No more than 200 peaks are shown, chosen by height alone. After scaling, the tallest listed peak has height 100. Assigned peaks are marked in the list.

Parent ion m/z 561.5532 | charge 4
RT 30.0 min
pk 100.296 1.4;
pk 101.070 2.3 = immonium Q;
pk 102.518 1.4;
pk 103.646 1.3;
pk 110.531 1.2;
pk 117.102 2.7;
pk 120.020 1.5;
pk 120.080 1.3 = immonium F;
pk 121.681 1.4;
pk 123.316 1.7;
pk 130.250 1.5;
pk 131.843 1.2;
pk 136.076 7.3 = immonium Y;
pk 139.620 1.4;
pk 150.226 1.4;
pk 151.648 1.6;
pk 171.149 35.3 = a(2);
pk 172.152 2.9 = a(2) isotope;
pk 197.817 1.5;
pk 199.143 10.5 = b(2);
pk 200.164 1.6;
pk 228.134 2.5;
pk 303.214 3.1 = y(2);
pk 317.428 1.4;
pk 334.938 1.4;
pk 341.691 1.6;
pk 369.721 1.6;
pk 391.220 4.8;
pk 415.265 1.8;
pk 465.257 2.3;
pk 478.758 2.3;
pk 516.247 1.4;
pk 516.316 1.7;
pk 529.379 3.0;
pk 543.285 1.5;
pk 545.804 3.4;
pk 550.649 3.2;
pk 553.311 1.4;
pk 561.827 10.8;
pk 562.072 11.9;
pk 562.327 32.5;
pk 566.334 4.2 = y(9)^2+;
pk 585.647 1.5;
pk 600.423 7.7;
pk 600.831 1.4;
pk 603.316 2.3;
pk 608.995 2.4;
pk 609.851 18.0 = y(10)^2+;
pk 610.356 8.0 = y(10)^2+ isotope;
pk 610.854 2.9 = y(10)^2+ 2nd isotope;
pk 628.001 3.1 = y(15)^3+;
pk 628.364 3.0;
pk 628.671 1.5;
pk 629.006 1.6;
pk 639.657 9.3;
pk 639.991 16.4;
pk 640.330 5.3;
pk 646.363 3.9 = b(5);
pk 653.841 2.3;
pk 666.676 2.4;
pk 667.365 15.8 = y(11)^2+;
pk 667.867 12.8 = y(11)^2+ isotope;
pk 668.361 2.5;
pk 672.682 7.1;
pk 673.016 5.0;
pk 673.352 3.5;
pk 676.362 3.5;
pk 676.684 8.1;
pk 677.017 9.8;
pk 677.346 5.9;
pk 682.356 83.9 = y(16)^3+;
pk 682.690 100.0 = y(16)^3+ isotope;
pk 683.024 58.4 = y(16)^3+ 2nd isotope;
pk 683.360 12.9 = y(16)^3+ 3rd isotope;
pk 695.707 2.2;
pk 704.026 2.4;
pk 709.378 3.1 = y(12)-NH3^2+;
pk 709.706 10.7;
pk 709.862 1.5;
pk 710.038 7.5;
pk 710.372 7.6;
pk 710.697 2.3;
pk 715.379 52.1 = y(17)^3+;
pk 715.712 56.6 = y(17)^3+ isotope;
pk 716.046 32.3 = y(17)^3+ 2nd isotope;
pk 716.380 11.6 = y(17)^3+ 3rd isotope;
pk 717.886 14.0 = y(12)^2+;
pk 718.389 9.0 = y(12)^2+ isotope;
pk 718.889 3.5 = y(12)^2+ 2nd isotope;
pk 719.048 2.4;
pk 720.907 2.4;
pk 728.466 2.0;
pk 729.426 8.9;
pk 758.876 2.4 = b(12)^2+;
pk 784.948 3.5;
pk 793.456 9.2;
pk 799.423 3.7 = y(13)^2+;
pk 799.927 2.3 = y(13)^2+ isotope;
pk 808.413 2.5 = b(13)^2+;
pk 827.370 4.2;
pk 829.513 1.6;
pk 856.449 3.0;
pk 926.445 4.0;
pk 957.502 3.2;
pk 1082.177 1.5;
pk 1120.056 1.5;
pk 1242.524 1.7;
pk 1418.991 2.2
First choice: VVYRQYTDSTFRVPVERK, 99%
Modifications: none; Molecular formula: C101H159N29O29; Error: -1.0 ppm; Share of listed intensity explained: 66%; Bonds covered: 11 of 17; From protein: Ceruloplasmin (CP, P00450); Precursor neutral mass: 2242.184 Da; Order taken from the database: R4-Q5, T10-R12, P14-E16, R17-K18

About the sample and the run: Taxonomy: Homo sapiens. Proteolysis was carried out with trypsin. Fragmentation by HCD.